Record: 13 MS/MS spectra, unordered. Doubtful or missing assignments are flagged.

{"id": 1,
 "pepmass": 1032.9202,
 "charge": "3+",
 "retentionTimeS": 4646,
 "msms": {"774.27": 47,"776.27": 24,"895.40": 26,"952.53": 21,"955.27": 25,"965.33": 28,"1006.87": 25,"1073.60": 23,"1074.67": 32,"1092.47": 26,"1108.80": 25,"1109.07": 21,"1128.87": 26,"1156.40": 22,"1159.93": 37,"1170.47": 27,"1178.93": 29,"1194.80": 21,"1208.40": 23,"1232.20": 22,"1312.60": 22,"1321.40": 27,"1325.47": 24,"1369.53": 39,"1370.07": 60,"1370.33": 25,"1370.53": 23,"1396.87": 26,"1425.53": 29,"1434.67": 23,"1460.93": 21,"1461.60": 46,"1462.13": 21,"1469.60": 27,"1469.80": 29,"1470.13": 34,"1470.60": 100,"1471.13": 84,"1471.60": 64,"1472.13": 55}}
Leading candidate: (tmtpro)-NK(tmtpro)LNDLEDALQQAK(tmtpro)EDLAR (probable, 90%)
Fragment assignments: b16(2+) 1370.07, y11(2+) 774.27, b18(2+) 1461.60, b8(2+) 776.27, b15(2+) 1312.60, y14(2+) 952.53

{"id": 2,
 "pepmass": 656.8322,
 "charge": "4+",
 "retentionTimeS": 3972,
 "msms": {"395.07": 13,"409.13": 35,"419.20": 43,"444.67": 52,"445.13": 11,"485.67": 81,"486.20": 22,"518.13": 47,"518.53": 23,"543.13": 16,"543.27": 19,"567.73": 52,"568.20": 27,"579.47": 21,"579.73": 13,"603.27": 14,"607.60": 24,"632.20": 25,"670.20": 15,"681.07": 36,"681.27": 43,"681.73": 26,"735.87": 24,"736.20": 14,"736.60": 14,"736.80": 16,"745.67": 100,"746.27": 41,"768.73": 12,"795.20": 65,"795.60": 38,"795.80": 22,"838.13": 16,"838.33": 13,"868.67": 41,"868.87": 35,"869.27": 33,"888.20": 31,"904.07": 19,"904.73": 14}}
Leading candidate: (tmtpro)-NPPGFAFVEFEDPRDAADAVR (confident, 99%)
Fragment assignments: y13(2+) 745.67, y14(2+) 795.20, y12(2+) 681.27, b1 419.20, y15(2+) 868.67, y10(2+) 543.27, b4 670.20, y16(2+) 904.73, y20(3+) 736.20, y15(3+) 579.73

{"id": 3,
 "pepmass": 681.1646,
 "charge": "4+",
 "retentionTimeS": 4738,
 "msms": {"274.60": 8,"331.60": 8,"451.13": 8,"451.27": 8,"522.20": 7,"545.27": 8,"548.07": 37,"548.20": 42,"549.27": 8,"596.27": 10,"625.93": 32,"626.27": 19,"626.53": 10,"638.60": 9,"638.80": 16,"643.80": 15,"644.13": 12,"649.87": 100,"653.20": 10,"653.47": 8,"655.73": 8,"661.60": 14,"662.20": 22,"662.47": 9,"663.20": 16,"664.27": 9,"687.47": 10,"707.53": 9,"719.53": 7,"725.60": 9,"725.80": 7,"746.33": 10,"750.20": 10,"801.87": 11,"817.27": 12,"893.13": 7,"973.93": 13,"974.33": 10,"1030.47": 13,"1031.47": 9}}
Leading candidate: (tmtpro)-ELIK(tmtpro)VLEEANQAINPK(tmtpro) (confident, 99%)
Fragment assignments: y2 548.20, y3 662.20, b12(2+) 973.93, b13(2+) 1030.47, b9(2+) 817.27, b5(2+) 596.27, y6 974.33, y1 451.13, y2(2+) 274.60, y2 13C 549.27, y3(2+) 331.60, y14(3+) 725.80

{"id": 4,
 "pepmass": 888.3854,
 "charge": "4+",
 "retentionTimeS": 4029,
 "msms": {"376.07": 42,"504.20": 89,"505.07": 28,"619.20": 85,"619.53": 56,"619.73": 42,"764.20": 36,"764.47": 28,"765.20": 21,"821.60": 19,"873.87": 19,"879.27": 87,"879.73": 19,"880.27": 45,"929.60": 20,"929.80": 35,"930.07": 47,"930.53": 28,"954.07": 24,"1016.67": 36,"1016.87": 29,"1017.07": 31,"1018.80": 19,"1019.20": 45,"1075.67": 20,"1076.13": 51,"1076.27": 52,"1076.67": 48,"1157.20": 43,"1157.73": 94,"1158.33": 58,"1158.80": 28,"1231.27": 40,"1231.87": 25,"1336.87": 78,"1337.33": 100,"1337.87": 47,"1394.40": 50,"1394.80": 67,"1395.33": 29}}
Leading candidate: (tmtpro)-AQPYDPNFYDETYDYGGFTM(ox)M(ox)FDDRR (probable, 90%)
Fragment assignments: y18(2+) 1157.73, b2 504.20, b5 879.27, y21(2+) 1336.87, y17(2+) 1076.27, y22(2+) 1394.40, b1 376.07, y19(2+) 1231.27, y24(3+) 1016.67, b4 764.20, y22(3+) 929.80, b2 13C 505.07, y15(2+) 954.07, y16(2+) 1018.80, y13(2+) 821.60

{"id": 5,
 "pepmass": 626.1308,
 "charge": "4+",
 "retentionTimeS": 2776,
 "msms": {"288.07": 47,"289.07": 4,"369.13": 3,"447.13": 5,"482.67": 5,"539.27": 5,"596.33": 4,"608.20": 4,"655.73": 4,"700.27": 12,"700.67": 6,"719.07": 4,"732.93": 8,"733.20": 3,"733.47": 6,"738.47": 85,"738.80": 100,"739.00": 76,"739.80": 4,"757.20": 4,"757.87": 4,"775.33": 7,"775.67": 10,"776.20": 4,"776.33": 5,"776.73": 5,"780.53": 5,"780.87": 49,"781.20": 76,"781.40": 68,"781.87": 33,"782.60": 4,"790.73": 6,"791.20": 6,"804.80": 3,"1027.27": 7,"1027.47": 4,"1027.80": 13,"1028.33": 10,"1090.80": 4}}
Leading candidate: (tmtpro)-K(tmtpro)GVAINFVK(tmtpro)NDDIR (confident, 98%)
Fragment assignments: b12(3+) 738.80, y2 288.07, b12-H2O(3+) 732.93

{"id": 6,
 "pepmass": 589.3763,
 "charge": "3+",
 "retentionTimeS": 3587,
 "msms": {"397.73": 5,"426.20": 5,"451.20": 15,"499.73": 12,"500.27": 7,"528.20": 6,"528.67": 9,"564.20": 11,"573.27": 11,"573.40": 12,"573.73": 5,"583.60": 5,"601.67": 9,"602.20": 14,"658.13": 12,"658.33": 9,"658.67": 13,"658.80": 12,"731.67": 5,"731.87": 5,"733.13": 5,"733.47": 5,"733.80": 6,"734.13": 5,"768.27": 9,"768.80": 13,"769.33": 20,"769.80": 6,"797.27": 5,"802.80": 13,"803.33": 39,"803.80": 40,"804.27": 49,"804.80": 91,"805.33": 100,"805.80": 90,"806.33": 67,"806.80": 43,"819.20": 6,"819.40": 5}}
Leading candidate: (tmtpro)-GK(tmtpro)GFGFIK(tmtpro) (probable, 90%)
Fragment assignments: y1 451.20, b6(2+) 602.20, b7(2+) 658.67, b4(2+) 499.73, y2 564.20, y4 768.27, b5(2+) 528.67, b2(2+) 397.73, b3(2+) 426.20

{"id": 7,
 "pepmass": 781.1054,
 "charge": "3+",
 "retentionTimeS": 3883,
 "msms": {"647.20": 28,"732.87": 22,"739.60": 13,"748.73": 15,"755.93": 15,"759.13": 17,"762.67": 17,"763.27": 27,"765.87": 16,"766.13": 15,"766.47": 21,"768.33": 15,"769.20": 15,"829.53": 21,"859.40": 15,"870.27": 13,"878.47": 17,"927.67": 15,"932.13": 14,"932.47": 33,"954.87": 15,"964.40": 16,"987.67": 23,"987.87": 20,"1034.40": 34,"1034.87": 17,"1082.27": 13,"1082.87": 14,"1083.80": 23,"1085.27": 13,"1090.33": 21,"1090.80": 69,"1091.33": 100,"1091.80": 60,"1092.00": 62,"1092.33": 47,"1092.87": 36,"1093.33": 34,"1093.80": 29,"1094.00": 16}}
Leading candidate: (tmtpro)-QTLMWSATWPK(tmtpro)EVR (probable, 90%)
Fragment assignments: y5 932.47, b12(2+) 1034.87, b5 964.40

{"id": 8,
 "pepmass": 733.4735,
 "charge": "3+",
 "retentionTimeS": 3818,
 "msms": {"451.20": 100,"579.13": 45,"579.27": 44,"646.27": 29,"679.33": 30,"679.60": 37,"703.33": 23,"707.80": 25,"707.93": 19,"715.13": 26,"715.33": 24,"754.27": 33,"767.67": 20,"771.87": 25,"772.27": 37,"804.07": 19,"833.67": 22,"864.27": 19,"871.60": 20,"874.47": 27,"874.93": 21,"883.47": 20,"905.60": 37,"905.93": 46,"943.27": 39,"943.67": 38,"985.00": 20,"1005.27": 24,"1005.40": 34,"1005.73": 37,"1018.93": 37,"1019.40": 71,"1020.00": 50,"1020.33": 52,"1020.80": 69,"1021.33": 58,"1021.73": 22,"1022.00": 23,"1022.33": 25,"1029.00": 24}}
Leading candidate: (tmtpro)-SNLGSVVLQLK(tmtpro)K(tmtpro) (possible, 60%)
Fragment assignments: y1 451.20, b11(2+) 874.47, y2 883.47

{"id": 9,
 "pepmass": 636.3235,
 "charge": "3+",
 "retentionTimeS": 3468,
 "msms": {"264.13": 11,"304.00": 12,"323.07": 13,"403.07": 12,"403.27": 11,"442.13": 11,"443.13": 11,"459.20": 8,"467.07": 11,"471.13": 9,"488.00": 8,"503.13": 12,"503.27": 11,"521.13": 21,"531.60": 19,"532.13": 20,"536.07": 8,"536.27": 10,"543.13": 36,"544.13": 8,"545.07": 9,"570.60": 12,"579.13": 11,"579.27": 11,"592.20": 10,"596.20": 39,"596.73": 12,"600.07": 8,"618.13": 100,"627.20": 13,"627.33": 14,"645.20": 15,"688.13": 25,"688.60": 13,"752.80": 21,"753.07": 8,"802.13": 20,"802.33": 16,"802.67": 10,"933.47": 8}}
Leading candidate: (tmtpro)-EQEELEEALEVER (confident, 99%)
Fragment assignments: b7(2+) 596.20, b9(2+) 688.13, b10(2+) 752.80, y4 532.13, b6(2+) 531.60, y5 645.20, y5-H2O 627.20, y5(2+) 323.07, y3 403.07, y2 304.00, b11(2+) 802.67, b2-NH3 545.07, y8(2+) 488.00, b5 933.47

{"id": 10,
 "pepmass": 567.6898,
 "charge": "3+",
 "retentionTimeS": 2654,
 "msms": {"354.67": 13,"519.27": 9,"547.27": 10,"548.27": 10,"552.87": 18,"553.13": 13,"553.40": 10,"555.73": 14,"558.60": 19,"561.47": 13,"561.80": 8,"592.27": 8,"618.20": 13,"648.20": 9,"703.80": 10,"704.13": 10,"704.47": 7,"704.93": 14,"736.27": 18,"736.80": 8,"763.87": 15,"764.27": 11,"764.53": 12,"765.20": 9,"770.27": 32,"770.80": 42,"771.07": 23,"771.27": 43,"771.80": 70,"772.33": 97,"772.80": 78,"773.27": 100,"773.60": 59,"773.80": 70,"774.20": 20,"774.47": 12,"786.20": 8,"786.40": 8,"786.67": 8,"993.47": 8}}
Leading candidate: (tmtpro)-TIVFVETK(tmtpro)R (probable, 90%)
Fragment assignments: b8(2+) 763.87, b2 519.27, y7(2+) 592.27, precursor-H2O(3+) 561.80, b6 993.47

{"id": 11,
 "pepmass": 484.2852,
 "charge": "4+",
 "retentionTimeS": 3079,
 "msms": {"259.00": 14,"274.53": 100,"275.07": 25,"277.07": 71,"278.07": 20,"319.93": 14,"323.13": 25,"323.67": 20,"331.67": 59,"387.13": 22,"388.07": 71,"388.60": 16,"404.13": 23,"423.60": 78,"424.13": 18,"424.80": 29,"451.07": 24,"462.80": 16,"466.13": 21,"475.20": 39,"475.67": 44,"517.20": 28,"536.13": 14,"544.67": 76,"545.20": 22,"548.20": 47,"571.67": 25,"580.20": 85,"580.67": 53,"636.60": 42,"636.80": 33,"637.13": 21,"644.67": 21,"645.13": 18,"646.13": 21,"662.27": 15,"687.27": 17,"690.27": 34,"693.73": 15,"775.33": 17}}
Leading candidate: (tmtpro)-VLEEANQAINPK(tmtpro) (confident, 99%)
Fragment assignments: y2(2+) 274.53, y8(2+) or b8(2+) 580.20, y5(2+) or b5(2+) 423.60, y7(2+) or b7(2+) 544.67, y4(2+) or b4(2+) 388.07, y3(2+) 331.67, y2 548.20, b9(2+) 636.60, b2 517.20, y1 451.07, b1 404.13, y9(2+) 644.67, b3 646.13, y4 or b4 775.33, b10(2+) 693.73, y3 662.27

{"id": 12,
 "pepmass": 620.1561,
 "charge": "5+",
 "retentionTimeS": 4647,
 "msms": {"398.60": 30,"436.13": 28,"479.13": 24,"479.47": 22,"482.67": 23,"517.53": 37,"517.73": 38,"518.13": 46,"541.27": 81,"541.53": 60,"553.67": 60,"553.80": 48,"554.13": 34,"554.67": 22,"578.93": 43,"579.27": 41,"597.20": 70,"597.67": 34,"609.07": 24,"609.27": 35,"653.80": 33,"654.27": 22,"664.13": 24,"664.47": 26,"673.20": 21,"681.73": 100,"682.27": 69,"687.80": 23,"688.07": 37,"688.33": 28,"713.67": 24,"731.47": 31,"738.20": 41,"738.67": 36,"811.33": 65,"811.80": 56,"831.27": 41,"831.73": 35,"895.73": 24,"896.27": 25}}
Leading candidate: (tmtpro)-NK(tmtpro)LNDLEDALQQAK(tmtpro)EDLAR (confident, 98%)
Fragment assignments: y9(2+) 681.73, b9(2+) 811.33, y12(2+) 831.27, y10(2+) 738.67, b5(2+) or y13(3+) 597.67, y13(2+) 896.27, b6(2+) 654.27

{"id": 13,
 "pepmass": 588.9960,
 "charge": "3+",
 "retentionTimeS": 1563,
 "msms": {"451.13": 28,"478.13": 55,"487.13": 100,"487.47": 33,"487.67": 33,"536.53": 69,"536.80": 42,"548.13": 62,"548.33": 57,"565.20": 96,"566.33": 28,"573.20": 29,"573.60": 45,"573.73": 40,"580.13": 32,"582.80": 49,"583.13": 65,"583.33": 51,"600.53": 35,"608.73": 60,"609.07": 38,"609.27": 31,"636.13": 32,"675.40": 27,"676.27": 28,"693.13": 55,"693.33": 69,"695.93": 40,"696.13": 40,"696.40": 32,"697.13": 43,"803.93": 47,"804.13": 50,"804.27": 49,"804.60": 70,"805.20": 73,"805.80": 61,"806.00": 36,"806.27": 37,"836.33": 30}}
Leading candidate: (tmtpro)-ESDLSHVQNK(tmtpro) (likely, 80%)
Fragment assignments: b6(2+) 487.13, y2 565.20, y3 693.33, precursor-H2O(3+) 583.13, b7(2+) 536.80, b3 636.13, b5 836.33, y1 451.13, y3-NH3 676.27, y2 13C 566.33, y3-H2O 675.40

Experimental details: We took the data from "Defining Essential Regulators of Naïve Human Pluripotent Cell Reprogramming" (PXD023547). Sample species: Homo sapiens. Dual cross-linking (DSG, formaldehyde), feeder depletion, nuclear chromatin sonication, anti-PCGF3+5 immunoprecipitation, on-bead trypsin digestion, TMT 16-plex labelling (qPLEX-RIME), Orbitrap Fusion Lumos LC-MS/MS; processed in Proteome Discoverer. The protein sample was treated with trypsin for digestion. Spectra were recorded on Orbitrap Fusion Lumos using CID fragmentation. Fragment tolerance: 0.5 m/z.